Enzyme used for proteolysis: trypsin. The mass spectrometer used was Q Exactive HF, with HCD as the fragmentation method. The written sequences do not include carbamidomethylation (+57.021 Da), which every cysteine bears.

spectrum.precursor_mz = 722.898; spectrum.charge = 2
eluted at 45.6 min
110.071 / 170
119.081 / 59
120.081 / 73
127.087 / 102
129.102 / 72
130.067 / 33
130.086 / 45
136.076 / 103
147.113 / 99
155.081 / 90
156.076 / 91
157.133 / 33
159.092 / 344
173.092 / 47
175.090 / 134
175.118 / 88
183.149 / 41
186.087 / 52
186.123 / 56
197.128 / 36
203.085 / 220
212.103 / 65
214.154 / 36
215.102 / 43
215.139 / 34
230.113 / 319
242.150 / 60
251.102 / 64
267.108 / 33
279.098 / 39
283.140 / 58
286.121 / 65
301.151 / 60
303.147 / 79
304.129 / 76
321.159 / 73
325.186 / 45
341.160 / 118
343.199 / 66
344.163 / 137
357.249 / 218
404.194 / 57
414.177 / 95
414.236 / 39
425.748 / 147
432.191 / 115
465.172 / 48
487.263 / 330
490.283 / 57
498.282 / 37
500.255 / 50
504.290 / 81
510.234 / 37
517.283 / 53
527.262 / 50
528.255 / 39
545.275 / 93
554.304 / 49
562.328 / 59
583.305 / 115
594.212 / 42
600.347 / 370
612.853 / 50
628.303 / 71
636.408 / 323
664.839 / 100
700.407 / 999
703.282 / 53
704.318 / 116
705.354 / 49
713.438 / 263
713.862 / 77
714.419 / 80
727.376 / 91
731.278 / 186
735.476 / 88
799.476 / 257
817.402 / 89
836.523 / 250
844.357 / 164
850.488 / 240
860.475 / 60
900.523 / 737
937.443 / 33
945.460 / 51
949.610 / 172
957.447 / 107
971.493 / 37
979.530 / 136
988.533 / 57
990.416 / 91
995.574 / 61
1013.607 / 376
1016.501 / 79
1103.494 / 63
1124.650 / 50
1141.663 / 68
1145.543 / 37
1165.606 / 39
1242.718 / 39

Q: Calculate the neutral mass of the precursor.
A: Evaluating 2 × (m/z − 1.00728) gives 1443.781 Da.

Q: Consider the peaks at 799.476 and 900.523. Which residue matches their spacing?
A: The observed gap, 101.047, agrees with the residue mass of threonine (T), 101.048.

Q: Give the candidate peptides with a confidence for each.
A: MATQLTVPVM(ox)PIK (confident, 99%)

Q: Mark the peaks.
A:
y6: 700.407
y8: 900.523
y9: 1013.607
y4-NH3: 487.263
y6-CH4SO: 636.408
y7: 799.476
y8-CH4SO: 836.523
b2: 203.085
y3: 357.249
y9-CH4SO: 949.610
int. PVM(ox): 344.163
a2: 175.090
b4: 432.191
y1: 147.113
b4-H2O: 414.177
b5: 545.275
b7-H2O: 727.376
y7-CH4SO: 735.476
y4: 504.290
y1-H2O: 129.102
y10: 1141.663
int. TQL: 343.199
b3-H2O: 286.121
int. ATQ: 301.151
y10-H2O++: 562.328
int. ATQ-H2O: 283.140
a4: 404.194
a5: 517.283
b5-H2O: 527.262
y11-H2O++: 612.853
int. PVM(ox)PI: 554.304
y1-NH3: 130.086
int. TQL-H2O: 325.186
y11: 1242.718
int. ATQL: 414.236
Further peaks fit a co-eluting peptide: ANLEAQIAEAEER/2 at m/z 722.36, with y1 175.118, b2 186.087, y6 704.318, y7 817.402, y8 945.460, y9 1016.501, y10 1145.543